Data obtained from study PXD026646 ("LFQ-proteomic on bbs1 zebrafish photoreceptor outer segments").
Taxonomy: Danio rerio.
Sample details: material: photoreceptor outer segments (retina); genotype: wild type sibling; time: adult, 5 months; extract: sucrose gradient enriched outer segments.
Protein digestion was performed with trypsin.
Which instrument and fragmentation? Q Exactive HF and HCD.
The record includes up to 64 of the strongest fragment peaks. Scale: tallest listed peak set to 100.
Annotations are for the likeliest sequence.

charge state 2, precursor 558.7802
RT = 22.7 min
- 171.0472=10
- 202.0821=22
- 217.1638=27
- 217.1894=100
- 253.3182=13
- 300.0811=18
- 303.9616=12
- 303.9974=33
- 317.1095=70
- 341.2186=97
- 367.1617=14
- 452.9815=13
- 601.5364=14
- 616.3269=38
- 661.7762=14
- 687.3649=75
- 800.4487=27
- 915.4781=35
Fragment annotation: 341.2186 = y3 +PPK; 616.3269 = y6 +SST; 687.3649 = y7 +A; 800.4487 = y8 +L; 915.4781 = y9 +D; 202.0821 = b2 +SN; 317.1095 = b3 +D; 300.0811 = b3-NH3
Putative IDs:
#1 SNDLASSTPPK, 99%
Chemical formula: C46H77N13O19 | Mass error: -0.0 ppm | Bond coverage: 5 of 10 | Precursor neutral mass: 1115.546 Da | Order not shown by the fragments: S1-N2, S6-T8, P9-K11